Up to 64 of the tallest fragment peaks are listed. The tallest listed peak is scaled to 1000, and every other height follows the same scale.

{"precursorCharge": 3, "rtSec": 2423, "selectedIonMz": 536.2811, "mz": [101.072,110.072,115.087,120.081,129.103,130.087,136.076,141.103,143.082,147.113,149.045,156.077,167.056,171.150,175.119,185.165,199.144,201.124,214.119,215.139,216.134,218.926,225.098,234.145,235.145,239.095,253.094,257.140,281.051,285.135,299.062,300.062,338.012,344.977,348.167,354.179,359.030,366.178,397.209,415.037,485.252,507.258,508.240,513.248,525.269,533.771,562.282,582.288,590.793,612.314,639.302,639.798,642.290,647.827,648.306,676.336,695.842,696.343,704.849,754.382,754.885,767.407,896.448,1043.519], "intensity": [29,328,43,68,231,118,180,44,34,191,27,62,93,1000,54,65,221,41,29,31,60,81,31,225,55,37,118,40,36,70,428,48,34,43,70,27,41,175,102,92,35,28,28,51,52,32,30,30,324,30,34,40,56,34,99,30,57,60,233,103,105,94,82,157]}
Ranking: {"VVLDHFEK(gg)QYSK": 0.99}
Modified residues: a diglycine remnant of ubiquitin on K8
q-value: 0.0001
Protein match: tRNA (cytosine(34)-C(5))-methyltransferase, mitochondrial (NSUN3, Q9H649)
Position in protein: 20-31
Observed mass: 1605.821 Da
Peak assignments: 147.113: y1 | 234.145: y2 | 397.209: y3 | 525.269: y4 | 767.407: y5 | 896.448: y6 | 1043.519: y7 | 590.793: y8 2+ | 648.306: y9 2+ | 704.849: y10 2+ | 754.382: y11 2+ | 199.144: b2 | 129.103: y1-H2O | 130.087: y1-NH3 | 216.134: y2-H2O | 507.258: y4-H2O | 508.240: y4-NH3 | 639.302: y9-H2O 2+ | 639.798: y9-NH3 2+ | 695.842: y10-H2O 2+ | 171.150: a2 | 225.098: int DH-CO | 253.094: int DH | 257.140: int HF-CO | 285.135: int HF | 366.178: int LDH | 513.248: int LDHF | 101.072: immonium Q | 110.072: immonium H | 120.081: immonium F | 136.076: immonium Y | 696.343: y10-H2O 2+ isotope | 754.885: y11 2+ isotope

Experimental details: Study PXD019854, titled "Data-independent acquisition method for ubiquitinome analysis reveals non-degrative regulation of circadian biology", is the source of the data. organism=Homo sapiens. Proteins were subjected to digestion with trypsin. The instrument in this experiment was Q Exactive; ions were fragmented by HCD.